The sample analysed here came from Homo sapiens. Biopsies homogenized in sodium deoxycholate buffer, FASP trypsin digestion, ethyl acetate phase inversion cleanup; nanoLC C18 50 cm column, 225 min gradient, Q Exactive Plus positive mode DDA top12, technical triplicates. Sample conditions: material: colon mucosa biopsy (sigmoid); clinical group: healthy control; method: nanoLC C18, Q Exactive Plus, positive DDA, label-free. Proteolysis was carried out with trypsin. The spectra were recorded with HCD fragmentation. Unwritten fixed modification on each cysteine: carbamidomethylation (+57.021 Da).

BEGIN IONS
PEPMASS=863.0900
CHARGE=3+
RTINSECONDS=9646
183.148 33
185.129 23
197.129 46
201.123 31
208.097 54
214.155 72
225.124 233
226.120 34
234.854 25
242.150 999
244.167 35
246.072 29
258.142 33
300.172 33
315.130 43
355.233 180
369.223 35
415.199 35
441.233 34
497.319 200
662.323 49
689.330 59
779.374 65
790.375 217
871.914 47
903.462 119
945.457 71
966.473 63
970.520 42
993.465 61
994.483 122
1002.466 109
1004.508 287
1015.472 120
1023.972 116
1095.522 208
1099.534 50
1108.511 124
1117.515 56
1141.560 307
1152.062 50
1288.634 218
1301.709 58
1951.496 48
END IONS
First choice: LQIWDTAGQ(deam)ERFHTITTSYYR, probability 0.95
Chemical formula: C117H171N31O36 | Calculated monoisotopic mass: 2586.2503 Da | Bond coverage: 10 of 20 | Source protein: Ras-related protein Rab-10 (RAB10, P61026) | Position in protein: 60-80 | Taxon: Homo sapiens | Order taken from the database: L1-Q2, T6-R11, T17-R21
Interpreted peaks:
a2	214.155
b2-17	225.124
b2	242.150
int(IW)	300.172
b3	355.233
int(IWD)	415.199
y5	689.330
y6	790.375
y14-17^2+	871.914
y7	903.462
y16^2+	966.473
y8	1004.508
y17-17^2+	1015.472
y17^2+	1023.972
y18-17^2+	1108.511
y9	1141.560
y10	1288.634